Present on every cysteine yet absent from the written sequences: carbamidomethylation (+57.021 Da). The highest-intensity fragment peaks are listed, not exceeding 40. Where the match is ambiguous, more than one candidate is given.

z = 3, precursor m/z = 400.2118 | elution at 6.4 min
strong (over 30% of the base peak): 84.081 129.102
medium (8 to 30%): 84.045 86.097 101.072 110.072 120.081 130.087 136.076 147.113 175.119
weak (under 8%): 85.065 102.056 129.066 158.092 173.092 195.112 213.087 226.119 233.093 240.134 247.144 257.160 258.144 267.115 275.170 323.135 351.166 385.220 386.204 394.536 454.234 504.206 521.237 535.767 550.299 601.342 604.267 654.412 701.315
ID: KYNDKFQQK [0.99]
Modified residues: none
Elemental formula: C54H83N15O16
Calculated mass: 1197.6142 Da
Precursor error: -0.5 ppm
Intensity explained: 78%
Bond coverage: 6 of 8
Source protein: Dihydrolipoyllysine-residue succinyltransferase component of 2-oxoglutarate dehydrogenase complex (sucB, Q1CZK2)
Species: Myxococcus xanthus
Observed mass: 1197.614 Da
Fragment ions: 84.081 -> imm. K-NH3; 129.102 -> y1-H2O; 136.076 -> imm. Y; 120.081 -> imm. F; 84.045 -> imm. Q-NH3; 130.087 -> y1-NH3; 147.113 -> y1; 101.072 -> imm. Q; 550.299 -> y4; 535.767 -> y8++; 394.536 -> p-NH3+++; 258.144 -> y2-NH3; 386.204 -> y3-NH3; 385.220 -> y3-H2O; 521.237 -> b4; 504.206 -> b4-NH3; 275.170 -> y2; 454.234 -> y7++; 257.160 -> y2-H2O

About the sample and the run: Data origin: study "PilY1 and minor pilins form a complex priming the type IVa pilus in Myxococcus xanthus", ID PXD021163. The sample was sourced from Myxococcus xanthus DK 1622. Sample conditions: strain: DK1622 derivative. Enzyme: trypsin. MS used: Q Exactive.